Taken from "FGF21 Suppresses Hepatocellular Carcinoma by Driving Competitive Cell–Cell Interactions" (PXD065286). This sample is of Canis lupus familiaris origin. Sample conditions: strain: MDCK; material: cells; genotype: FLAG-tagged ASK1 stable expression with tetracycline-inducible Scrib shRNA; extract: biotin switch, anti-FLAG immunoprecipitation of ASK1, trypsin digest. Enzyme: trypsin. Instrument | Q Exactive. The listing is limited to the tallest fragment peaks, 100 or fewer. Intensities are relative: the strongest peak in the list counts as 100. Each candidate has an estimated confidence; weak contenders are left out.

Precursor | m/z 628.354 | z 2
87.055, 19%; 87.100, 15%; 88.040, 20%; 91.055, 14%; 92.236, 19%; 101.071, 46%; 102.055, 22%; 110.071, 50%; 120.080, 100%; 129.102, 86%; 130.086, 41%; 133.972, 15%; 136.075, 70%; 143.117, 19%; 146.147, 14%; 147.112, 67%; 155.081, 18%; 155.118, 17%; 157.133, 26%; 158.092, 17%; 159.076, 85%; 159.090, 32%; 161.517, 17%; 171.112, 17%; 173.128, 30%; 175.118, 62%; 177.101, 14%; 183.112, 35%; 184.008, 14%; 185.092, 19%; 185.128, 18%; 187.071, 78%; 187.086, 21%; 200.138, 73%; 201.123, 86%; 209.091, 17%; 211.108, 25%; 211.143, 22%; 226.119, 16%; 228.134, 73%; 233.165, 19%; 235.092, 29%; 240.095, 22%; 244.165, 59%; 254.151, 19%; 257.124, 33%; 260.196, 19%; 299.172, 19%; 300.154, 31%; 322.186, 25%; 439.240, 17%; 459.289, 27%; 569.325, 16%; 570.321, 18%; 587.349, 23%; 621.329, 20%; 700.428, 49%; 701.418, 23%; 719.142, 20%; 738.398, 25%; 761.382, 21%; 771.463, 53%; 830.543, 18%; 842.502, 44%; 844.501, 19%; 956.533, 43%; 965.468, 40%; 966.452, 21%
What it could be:
1. DALNAAIQQAIK, probability 0.99
Elemental formula: C54H94N16O18; Calculated monoisotopic mass: 1254.6932 Da; Bonds covered: 9 of 11; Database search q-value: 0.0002; Protein: Cytoplasmic 60S subunit biogenesis factor ZNF622 (ZNF622, A0A8P0THT0); Residues: 126-137; Observed mass: 1254.693 Da; Order not shown by the fragments: D1-A2, Q9-A10
Labelled peaks:
imm. N	87.055
a1	88.040
imm. Q	101.071
y1-18	129.102
y1-17	130.086
y1	147.112
a2	159.076
b2	187.071
internal NAA	257.124
y2	260.196
internal ALN	299.172
b3	300.154
y4	459.289
y5-17	570.321
y5	587.349
y6	700.428
y7	771.463
y8	842.502